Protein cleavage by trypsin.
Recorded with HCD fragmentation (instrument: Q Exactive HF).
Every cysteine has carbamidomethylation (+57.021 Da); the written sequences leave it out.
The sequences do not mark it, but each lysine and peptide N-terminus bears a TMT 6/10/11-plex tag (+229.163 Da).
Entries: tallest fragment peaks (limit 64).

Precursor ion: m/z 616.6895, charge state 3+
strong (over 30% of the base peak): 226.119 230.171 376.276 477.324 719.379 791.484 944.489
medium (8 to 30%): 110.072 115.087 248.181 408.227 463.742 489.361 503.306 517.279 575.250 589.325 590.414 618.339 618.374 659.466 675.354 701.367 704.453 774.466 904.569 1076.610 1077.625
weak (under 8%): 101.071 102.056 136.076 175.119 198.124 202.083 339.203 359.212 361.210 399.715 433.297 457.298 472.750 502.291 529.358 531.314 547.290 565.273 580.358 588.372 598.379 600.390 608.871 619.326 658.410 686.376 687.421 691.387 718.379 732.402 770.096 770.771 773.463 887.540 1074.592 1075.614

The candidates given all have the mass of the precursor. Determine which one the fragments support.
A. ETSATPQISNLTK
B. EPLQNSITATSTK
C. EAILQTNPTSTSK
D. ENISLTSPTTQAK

A

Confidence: 99%
Annotation:
719.379  b5+
477.324  y2+
376.276  y1+
226.119  internal PQ
944.489  b7+
230.171  whole tag
791.484  y5+
618.339  b4+
704.453  y4+
590.414  y3+
701.367  b5-H2O+
774.466  y5-NH3+
904.569  y6+
691.387  a5+
202.083  internal SN
198.124  internal PQ-CO
547.290  b3+
339.203  internal PQI
887.540  y6-NH3+
687.421  y4-NH3+
773.463  y5-H2O+
359.212  b1+
102.056  imm E
101.071  imm Q